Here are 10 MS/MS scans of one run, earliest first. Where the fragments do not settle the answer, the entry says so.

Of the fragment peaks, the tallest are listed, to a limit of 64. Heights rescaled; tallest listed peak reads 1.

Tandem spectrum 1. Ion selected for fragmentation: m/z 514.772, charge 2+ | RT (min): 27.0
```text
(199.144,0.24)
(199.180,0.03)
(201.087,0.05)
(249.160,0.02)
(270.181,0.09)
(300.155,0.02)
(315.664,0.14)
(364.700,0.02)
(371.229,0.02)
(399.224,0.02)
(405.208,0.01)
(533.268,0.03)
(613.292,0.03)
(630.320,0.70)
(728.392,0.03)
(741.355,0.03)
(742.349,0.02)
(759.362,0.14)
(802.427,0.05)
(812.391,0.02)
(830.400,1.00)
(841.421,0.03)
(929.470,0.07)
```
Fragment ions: 405.208 is y3 | 533.268 is y4 | 630.320 is y5 | 315.664 is y5++ | 759.362 is y6 | 830.400 is y7 | 929.470 is y8 | 199.144 is b2 | 270.181 is b3 | 399.224 is b4 | 613.292 is y5-NH3 | 741.355 is y6-H2O | 812.391 is y7-H2O | 371.229 is a4 | 201.087 is int(AE) | 300.155 is int(VAE)
Peptide: VVAEPQTQ(deam)R
Match probability: 0.95
Could also be: none close
Calculated mass: 1027.5298 Da

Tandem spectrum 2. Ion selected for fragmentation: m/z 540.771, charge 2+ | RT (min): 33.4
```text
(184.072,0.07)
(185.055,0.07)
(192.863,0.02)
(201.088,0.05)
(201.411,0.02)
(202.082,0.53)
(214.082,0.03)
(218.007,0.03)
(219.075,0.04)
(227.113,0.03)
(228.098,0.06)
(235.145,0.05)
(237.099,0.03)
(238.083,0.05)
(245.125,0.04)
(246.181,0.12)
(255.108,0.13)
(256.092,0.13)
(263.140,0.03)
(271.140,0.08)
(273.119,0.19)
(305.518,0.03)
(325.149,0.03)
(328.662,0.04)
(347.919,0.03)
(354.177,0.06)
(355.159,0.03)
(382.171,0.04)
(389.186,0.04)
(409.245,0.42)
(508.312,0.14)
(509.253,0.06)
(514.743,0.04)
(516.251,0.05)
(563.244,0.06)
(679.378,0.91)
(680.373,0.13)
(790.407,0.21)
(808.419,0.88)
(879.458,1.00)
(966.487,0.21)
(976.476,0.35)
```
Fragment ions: 246.181 is y2 | 409.245 is y3 | 508.312 is y4 | 679.378 is y6 | 808.419 is y7 | 879.458 is y8 | 966.487 is y9 | 202.082 is b2 | 273.119 is b3 | 184.072 is b2-H2O | 185.055 is b2-NH3 | 255.108 is b3-H2O | 256.092 is b3-NH3 | 245.125 is a3 | 201.088 is int(AQ(deam)) | 235.145 is int(VY-CO) | 263.140 is int(VY) | 271.140 is int(GNV)
Peptide: NSAQ(deam)GNVYVK
Match probability: 0.99
Could also be: none close
Calculated mass: 1079.5247 Da

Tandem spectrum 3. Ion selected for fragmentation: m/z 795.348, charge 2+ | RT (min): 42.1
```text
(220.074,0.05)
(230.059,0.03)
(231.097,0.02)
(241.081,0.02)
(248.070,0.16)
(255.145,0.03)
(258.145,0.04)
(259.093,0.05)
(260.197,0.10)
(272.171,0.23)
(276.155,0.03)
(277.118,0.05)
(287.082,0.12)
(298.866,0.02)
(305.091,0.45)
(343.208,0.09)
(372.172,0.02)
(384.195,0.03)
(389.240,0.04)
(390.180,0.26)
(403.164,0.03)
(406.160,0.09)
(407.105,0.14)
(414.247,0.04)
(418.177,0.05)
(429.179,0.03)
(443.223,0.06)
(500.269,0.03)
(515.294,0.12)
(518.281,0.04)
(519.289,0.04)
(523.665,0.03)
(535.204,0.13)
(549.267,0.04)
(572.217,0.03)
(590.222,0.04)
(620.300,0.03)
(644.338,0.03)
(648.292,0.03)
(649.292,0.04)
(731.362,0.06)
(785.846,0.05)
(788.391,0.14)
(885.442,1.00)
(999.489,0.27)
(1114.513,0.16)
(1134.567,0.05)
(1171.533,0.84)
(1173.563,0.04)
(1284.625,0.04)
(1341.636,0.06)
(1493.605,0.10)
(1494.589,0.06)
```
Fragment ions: 272.171 is y2 | 343.208 is y3 | 414.247 is y4 | 515.294 is y5 | 644.338 is y6 | 731.362 is y7 | 788.391 is y8 | 885.442 is y9 | 443.223 is y9++ | 999.489 is y10 | 1114.513 is y11 | 1171.533 is y12 | 1284.625 is y13 | 1341.636 is y14 | 248.070 is b2 | 305.091 is b3 | 418.177 is b4 | 590.222 is b6 | 255.145 is y2-NH3 | 230.059 is b2-H2O | 287.082 is b3-H2O | 572.217 is b6-H2O | 220.074 is a2 | 390.180 is a4 | 785.846 is precursor-H2O++ | 231.097 is int(ET) | 258.145 is int(SGI)
Peptide: C(cam)SGIGDNPGSETAAPR selected as M+1
Match probability: 0.90
Could also be: none close
Calculated mass: 1587.6947 Da

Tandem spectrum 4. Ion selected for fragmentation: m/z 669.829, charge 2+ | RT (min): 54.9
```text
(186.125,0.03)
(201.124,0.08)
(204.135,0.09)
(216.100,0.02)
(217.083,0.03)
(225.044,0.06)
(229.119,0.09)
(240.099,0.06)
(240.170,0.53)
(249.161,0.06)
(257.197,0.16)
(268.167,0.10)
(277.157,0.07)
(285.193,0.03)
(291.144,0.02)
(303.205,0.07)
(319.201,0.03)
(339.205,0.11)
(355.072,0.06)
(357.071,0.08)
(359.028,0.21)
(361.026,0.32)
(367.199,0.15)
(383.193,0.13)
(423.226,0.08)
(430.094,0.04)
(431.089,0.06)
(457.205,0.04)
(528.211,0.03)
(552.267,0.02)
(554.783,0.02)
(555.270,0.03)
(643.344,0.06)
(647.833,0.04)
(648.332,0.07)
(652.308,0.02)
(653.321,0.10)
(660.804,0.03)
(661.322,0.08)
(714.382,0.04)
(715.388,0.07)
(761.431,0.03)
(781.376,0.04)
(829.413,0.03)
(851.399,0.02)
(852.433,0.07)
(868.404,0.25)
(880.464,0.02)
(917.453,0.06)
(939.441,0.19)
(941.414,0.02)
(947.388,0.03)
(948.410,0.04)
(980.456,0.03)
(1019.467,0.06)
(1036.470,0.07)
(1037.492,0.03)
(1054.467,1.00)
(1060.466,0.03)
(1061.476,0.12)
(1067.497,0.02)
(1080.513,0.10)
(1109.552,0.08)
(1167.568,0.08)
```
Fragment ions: 423.226 is y3 | 552.267 is y4 | 653.321 is y5 | 781.376 is y6 | 868.404 is y7 | 939.441 is y8 | 1054.467 is y9 | 1167.568 is y10 | 285.193 is b2 | 1036.470 is y9-H2O | 268.167 is b2-NH3 | 383.193 is b3-NH3 | 257.197 is a2 | 661.322 is precursor-NH3++
Peptide: (carb)-KIDASQTEFEK
Match probability: 0.95
Could also be: none close
Calculated mass: 1337.6463 Da

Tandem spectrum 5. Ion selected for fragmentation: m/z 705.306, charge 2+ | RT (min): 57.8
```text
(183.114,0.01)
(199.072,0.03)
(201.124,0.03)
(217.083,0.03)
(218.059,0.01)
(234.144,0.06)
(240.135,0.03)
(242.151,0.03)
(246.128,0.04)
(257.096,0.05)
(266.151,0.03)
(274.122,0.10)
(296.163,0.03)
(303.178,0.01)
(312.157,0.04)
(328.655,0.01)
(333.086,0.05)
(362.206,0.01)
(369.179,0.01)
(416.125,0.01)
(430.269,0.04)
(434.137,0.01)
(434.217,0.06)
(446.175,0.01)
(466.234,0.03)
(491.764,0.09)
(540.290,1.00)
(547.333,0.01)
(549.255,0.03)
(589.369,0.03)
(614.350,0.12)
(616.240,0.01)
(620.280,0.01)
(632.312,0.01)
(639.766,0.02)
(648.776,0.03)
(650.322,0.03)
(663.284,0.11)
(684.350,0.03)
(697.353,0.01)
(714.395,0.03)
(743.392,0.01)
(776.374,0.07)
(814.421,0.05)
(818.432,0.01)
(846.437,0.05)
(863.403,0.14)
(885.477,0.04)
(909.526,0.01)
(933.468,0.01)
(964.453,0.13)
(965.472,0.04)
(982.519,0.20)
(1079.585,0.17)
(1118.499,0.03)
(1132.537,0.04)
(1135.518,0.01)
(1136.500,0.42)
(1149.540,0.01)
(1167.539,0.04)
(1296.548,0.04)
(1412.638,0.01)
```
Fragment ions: 303.178 is y2 | 434.217 is y3 | 549.255 is y4 | 663.284 is y5 | 776.374 is y6 | 863.403 is y7 | 964.453 is y8 | 1136.500 is y10 | 1296.548 is y11 | 648.776 is y11++ | 274.122 is b2 | 446.175 is b4 | 1118.499 is y10-H2O | 639.766 is y11-H2O++ | 616.240 is b6-H2O | 246.128 is a2 | 333.086 is int(C(cam)GD) | 434.137 is int(C(cam)GDT)
Peptide: LC(cam)GDTSLNN(deam)MQR
Match probability: 0.90
Could also be: LC(cam)GDTSLN(deam)NMQR - 0.05
Calculated mass: 1408.6075 Da

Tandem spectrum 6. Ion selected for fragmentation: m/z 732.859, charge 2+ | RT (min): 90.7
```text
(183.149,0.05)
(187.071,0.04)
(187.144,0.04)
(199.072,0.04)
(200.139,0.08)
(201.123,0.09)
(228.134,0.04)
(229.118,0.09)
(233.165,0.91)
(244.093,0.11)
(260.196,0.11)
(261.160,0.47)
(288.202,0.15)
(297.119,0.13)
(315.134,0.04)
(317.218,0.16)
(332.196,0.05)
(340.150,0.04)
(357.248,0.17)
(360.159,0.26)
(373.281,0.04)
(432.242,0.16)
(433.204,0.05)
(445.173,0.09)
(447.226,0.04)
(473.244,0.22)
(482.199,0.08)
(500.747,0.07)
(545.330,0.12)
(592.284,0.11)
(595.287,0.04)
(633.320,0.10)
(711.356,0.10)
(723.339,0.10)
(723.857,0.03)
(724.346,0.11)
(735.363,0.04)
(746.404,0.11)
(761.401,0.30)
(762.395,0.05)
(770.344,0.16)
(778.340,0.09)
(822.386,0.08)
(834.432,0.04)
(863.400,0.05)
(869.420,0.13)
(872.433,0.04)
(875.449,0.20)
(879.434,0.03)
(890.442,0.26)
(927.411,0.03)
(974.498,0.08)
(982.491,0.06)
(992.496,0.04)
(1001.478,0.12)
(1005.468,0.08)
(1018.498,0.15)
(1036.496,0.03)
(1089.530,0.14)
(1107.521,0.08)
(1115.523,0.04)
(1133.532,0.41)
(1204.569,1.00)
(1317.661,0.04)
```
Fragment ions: 260.196 is y2 | 317.218 is y3 | 432.242 is y4 | 545.330 is y5 | 761.401 is y7 | 890.442 is y8 | 1018.498 is y9 | 1133.532 is y10 | 1204.569 is y11 | 1317.661 is y12 | 261.160 is b2 | 332.196 is b3 | 447.226 is b4 | 872.433 is y8-H2O | 1001.478 is y9-NH3 | 500.747 is y9-H2O++ | 1115.523 is y10-H2O | 233.165 is a2 | 723.857 is precursor-H2O++ | 724.346 is precursor-NH3++ | 187.071 is int(AD) | 201.123 is int(ID-CO) | 229.118 is int(ID) | 244.093 is int(DQ)
Peptide: FLADQQ(deam)SEIDGLK
Match probability: 0.99
Could also be: none close
Calculated mass: 1463.7144 Da

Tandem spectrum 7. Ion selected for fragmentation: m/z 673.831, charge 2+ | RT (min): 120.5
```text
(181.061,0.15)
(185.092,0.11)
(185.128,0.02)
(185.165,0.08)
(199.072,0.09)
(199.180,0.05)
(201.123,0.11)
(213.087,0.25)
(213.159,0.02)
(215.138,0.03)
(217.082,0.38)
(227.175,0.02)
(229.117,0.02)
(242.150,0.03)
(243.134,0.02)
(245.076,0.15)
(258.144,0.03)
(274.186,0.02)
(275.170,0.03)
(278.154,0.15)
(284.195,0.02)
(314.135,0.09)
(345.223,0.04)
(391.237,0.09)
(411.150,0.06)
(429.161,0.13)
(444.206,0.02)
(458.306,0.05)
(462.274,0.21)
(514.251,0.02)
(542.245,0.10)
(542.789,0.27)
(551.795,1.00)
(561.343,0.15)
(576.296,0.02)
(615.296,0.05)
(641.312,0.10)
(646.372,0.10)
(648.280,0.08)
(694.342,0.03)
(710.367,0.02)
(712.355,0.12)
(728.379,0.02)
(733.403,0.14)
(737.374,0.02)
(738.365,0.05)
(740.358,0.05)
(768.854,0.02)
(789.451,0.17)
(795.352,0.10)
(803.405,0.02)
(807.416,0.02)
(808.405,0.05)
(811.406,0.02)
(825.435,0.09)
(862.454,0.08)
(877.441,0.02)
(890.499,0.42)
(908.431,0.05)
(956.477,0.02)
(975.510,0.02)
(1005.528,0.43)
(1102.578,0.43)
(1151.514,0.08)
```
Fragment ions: 278.154 is y2 | 391.237 is y3 | 462.274 is y4 | 561.343 is y5 | 789.451 is y7 | 890.499 is y8 | 1005.528 is y9 | 1102.578 is y10 | 551.795 is y10++ | 245.076 is b2 | 542.789 is y10-H2O++ | 217.082 is a2 | 314.135 is a3 | 185.092 is int(PD-CO) | 185.128 is int(AL) | 185.165 is int(LV-CO) | 201.123 is int(N(deam)L-CO) | 213.087 is int(PD) | 213.159 is int(LV) | 229.117 is int(N(deam)L) | 284.195 is int(LVA) | 429.161 is int(PDTN(deam)) | 542.245 is int(PDTN(deam)L) | 641.312 is int(PDTN(deam)LV)
Peptide: DEPDTN(deam)LVALMK
Match probability: 0.99
Could also be: none close
Calculated mass: 1345.6435 Da

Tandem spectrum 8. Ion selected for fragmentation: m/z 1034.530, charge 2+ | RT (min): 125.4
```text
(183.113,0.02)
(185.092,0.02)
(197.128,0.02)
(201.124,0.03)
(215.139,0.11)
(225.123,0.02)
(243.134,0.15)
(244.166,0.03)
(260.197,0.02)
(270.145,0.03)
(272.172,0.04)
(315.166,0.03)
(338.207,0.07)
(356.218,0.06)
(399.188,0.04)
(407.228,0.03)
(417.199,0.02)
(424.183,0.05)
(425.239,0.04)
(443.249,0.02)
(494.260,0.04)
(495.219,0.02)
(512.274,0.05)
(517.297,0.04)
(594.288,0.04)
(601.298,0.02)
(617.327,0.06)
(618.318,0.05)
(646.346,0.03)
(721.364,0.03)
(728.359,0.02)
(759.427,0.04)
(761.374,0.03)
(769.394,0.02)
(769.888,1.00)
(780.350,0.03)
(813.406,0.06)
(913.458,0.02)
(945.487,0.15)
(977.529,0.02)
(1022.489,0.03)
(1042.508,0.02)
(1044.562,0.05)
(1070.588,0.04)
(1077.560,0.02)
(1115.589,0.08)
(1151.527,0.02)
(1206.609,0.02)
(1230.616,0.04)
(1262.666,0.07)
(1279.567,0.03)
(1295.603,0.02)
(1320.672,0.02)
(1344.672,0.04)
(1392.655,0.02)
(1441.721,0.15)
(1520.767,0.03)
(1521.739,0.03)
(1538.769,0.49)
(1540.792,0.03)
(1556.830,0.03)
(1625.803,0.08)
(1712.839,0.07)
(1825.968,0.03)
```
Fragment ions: 260.197 is y2 | 517.297 is y4 | 646.346 is y5 | 759.427 is y6 | 945.487 is y8 | 1044.562 is y9 | 1115.589 is y10 | 1230.616 is y11 | 1344.672 is y12 | 1441.721 is y13 | 721.364 is y13++ | 1538.769 is y14 | 769.888 is y14++ | 1625.803 is y15 | 813.406 is y15++ | 1712.839 is y16 | 913.458 is y17++ | 243.134 is b2 | 356.218 is b3 | 443.249 is b4 | 1520.767 is y14-H2O | 1521.739 is y14-NH3 | 761.374 is y14-NH3++ | 225.123 is b2-H2O | 338.207 is b3-H2O | 425.239 is b4-H2O | 512.274 is b5-H2O | 215.139 is a2 | 183.113 is int(LS-H2O) | 185.092 is int(SP) | 201.124 is int(LS) | 424.183 is int(PPND) | 495.219 is int(PPNDA) | 594.288 is int(PPNDAV)
Peptide: EILSSPPNDAVGELEQ(deam)QLK
Match probability: 0.50
Could also be: EILSSPPNDAVGELEQQ(deam)LK - 0.45

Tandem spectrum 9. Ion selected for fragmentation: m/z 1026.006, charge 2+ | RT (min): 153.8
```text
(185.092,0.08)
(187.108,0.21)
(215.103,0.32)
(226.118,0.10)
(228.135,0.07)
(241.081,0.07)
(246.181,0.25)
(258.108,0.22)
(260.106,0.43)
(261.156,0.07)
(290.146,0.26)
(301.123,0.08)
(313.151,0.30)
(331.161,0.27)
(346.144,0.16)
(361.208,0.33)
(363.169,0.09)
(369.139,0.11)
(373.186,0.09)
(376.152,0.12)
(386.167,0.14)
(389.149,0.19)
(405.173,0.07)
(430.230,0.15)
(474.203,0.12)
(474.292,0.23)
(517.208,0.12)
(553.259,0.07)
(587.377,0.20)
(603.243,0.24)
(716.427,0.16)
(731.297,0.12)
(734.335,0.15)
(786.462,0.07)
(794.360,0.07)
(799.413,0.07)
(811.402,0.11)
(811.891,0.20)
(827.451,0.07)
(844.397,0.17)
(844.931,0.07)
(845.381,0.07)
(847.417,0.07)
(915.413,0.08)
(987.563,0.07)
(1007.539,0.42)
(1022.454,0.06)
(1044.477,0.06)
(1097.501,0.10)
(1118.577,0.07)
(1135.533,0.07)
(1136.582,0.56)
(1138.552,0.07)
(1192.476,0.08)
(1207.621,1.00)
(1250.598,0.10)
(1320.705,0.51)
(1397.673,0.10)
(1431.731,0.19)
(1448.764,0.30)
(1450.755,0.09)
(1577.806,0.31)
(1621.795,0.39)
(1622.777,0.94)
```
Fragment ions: 246.181 is y2 | 361.208 is y3 | 474.292 is y4 | 587.377 is y5 | 1007.539 is y8 | 1136.582 is y9 | 1207.621 is y10 | 1320.705 is y11 | 1448.764 is y12 | 1577.806 is y13 | 215.103 is b2 | 346.144 is b3 | 474.203 is b4 | 603.243 is b5 | 731.297 is b6 | 1044.477 is b9 | 827.451 is y7-NH3 | 1118.577 is y9-H2O | 1431.731 is y12-NH3 | 844.931 is y14-NH3++ | 187.108 is a2 | 258.108 is int(QQ(deam)) | 260.106 is int(MQ) | 386.167 is int(QQ(deam)Q) | 389.149 is int(MQQ(deam)) | 517.208 is int(MQQ(deam)Q)
Peptide: DVMQQ(deam)QLAEYQELLDVK
Match probability: 0.99
Could also be: none close
Calculated mass: 2049.9929 Da

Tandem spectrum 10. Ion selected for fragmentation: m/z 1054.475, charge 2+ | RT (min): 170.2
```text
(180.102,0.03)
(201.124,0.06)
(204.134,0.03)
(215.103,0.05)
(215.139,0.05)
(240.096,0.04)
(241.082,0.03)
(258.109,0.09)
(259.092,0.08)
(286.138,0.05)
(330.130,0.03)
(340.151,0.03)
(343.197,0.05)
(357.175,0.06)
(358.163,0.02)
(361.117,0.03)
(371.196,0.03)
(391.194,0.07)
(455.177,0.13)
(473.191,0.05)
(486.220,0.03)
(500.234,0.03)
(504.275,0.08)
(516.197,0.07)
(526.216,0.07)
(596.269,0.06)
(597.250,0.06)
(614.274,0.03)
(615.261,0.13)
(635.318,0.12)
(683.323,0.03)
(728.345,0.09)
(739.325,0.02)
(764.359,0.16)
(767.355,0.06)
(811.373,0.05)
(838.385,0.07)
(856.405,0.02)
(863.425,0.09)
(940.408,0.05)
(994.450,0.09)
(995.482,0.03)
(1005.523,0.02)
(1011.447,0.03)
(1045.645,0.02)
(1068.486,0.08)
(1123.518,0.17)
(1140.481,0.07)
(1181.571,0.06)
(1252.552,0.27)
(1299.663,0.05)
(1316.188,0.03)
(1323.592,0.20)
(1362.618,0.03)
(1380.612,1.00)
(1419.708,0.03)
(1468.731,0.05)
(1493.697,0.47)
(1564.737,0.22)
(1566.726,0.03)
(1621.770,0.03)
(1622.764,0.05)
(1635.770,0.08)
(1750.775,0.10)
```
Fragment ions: 391.194 is y3 | 504.275 is y4 | 635.318 is y5 | 764.359 is y6 | 863.425 is y7 | 1123.518 is y9 | 1252.552 is y10 | 1323.592 is y11 | 1380.612 is y12 | 1493.697 is y13 | 1564.737 is y14 | 1635.770 is y15 | 259.092 is b2 | 358.163 is b3 | 473.191 is b4 | 615.261 is b6 | 728.345 is b7 | 856.405 is b9 | 241.082 is b2-H2O | 340.151 is b3-H2O | 455.177 is b4-H2O | 526.216 is b5-H2O | 597.250 is b6-H2O | 767.355 is b8-H2O | 838.385 is b9-H2O | 215.103 is int(VD) | 215.139 is int(LT) | 258.109 is int(DAA) | 286.138 is int(VDA) | 330.130 is int(AEE) | 357.175 is int(VDAA)
Peptide: EQ(deam)VDAALGAEEMVEMLTDR
Match probability: 0.99
Could also be: none close
Calculated mass: 2106.9449 Da

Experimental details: This one is from Homo sapiens. Sample conditions: run type: fraction series; material: cell lysate tryptic digest; method: 2D SCX-RP UHPLC-MS/MS, long gradients; fraction: SCX 10 mM salt step. Peptides were generated by digestion with trypsin. The experiment used HCD for fragmentation.